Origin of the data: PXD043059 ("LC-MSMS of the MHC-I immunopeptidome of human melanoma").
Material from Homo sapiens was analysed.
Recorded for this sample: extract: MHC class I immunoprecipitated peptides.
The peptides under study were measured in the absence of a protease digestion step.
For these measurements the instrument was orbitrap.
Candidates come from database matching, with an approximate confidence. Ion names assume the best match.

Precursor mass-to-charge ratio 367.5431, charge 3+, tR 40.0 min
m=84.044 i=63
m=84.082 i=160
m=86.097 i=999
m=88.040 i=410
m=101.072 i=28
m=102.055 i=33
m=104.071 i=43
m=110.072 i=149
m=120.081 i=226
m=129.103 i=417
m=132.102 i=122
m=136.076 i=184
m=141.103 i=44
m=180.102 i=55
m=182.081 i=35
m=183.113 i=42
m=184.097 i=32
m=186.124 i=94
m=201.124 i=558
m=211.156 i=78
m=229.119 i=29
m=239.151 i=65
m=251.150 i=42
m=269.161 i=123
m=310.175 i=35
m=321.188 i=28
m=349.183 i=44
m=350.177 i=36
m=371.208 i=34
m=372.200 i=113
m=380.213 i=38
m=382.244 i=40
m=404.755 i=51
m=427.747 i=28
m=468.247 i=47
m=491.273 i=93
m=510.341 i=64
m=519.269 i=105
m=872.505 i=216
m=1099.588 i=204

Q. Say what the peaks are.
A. 84.082 (imm(K-NH3)), 86.097 (imm(L/I)), 88.040 (a1), 110.072 (imm(H)), 132.102 (y1), 201.124 (a2), 229.119 (b2), 251.150 (y2-H2O), 269.161 (y2), 382.244 (y3), 427.747 (y7-H2O²⁺), 510.341 (y4), 872.505 (y7)

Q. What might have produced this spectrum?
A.
* DLM(+15.99)SKKIHL (high)